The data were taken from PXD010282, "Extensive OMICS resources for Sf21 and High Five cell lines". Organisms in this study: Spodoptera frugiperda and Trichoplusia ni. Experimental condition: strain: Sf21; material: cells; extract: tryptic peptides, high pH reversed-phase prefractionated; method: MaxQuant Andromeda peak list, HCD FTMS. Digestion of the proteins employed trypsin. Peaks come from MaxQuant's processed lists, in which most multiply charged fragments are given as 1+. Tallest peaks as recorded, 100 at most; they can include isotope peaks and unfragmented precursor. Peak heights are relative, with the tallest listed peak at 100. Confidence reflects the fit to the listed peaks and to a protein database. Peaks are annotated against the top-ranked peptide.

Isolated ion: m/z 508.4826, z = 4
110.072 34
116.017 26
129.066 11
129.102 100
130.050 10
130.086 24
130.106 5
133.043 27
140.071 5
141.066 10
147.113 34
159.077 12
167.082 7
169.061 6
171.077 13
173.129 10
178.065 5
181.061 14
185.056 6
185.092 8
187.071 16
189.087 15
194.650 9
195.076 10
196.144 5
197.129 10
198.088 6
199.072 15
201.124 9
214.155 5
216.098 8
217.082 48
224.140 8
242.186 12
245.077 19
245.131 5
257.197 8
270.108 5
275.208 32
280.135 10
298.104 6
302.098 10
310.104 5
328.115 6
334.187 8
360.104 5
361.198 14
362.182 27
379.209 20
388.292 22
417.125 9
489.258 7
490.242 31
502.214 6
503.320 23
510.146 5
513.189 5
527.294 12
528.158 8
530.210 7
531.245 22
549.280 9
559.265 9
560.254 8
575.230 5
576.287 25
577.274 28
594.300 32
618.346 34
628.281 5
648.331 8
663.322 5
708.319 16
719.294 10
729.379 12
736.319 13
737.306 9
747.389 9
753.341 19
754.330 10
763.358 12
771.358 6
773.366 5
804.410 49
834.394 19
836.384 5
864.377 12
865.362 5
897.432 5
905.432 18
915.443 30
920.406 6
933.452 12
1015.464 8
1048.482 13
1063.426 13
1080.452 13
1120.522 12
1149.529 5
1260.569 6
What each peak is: 129.102 -> y1-H2O | 804.410 -> y7 | 217.082 -> int TD | 110.072 -> H immonium | 618.346 -> y5 | 147.113 -> y1 | 275.208 -> y2 | 594.300 -> b5 | 490.242 -> b4-NH3 | 915.443 -> y8-H2O | 577.274 -> b5-NH3 | 362.182 -> b3-NH3 | 133.043 -> C(cam) immonium | 576.287 -> b5-H2O | 130.086 -> y1-NH3 | 503.320 -> y4 | 388.292 -> y3 | 379.209 -> b3 | 245.077 -> int DE | 187.071 -> int EG | 199.072 -> int TD-H2O | 189.087 -> int TD-CO | 361.198 -> b3-H2O | 1080.452 -> b9-H2O | 1048.482 -> y9 | 736.319 -> b6-H2O | 242.186 -> int LK | 933.452 -> y8 | 159.077 -> int EG-CO | 864.377 -> b7-H2O | 729.379 -> y6-H2O | 302.098 -> int DEG | 754.330 -> b6 | 417.125 -> int GEDD | 737.306 -> b6-NH3 | 194.650 -> y3(2+) | 747.389 -> y6 | 224.140 -> b2-H2O | 216.098 -> int QS | 257.197 -> y2-H2O | 489.258 -> b4-H2O | 198.088 -> int QS-H2O | 169.061 -> int EG-H2O | 1260.569 -> y11-NH3 | 1149.529 -> y10 | 214.155 -> a2 | 513.189 -> int HQSC(cam) | 865.362 -> b7-NH3 | 130.106 -> y1-H2O 13C | 245.131 -> b4-H2O(2+) | 360.104 -> int EDD
Assignment: QLHQSC(cam)QTDEGEDDLKK
ID confidence: very strong
PTMs: carbamidomethylation on C6
Precursor mass error: +0.1 ppm
Explained intensity: 67%
Bonds covered: 13 of 16
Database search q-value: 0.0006
Measured neutral mass: 2029.901 Da
Order not fixed by the main ion series: Q1-H3, Q4-S5